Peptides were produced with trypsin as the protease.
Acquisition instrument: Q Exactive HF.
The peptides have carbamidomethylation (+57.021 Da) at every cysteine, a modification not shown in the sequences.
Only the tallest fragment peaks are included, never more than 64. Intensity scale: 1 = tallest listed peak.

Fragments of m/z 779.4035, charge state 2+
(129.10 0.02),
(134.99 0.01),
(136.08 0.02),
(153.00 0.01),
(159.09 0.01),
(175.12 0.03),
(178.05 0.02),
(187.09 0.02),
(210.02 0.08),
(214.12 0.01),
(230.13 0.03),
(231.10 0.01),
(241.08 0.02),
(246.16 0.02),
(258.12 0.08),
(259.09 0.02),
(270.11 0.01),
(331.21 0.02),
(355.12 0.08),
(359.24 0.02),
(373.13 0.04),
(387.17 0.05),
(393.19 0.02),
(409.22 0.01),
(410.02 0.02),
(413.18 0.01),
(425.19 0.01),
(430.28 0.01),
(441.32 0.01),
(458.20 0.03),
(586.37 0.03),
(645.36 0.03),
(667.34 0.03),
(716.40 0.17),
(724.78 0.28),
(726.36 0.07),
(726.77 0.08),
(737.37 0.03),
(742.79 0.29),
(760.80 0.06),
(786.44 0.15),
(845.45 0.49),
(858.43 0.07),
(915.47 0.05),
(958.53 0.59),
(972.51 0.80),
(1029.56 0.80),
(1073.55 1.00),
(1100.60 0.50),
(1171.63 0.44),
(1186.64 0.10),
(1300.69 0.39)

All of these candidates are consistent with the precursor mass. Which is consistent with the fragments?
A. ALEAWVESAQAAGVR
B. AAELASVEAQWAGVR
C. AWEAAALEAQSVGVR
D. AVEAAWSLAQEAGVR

Option C.

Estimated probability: 99%
Fragment assignments: {"y10": 1029.56, "y9": 958.53, "y11": 1100.60, "y8": 845.45, "y12": 1171.63, "y13": 1300.69, "y7": 716.40, "b2": 258.12, "b3": 387.17, "y6": 645.36, "y1": 175.12, "b4": 458.20, "a2": 230.13, "y3": 331.21, "y4": 430.28, "immonium W": 159.09, "AAA internal": 214.12}
Probable second peptide in the scan: EENLTGEAEQVLAR [z=2] - b2 259.09, y3 359.24, b3 373.13, y5 586.37, y7 786.44, y9 972.51, y10 1073.55, y11 1186.64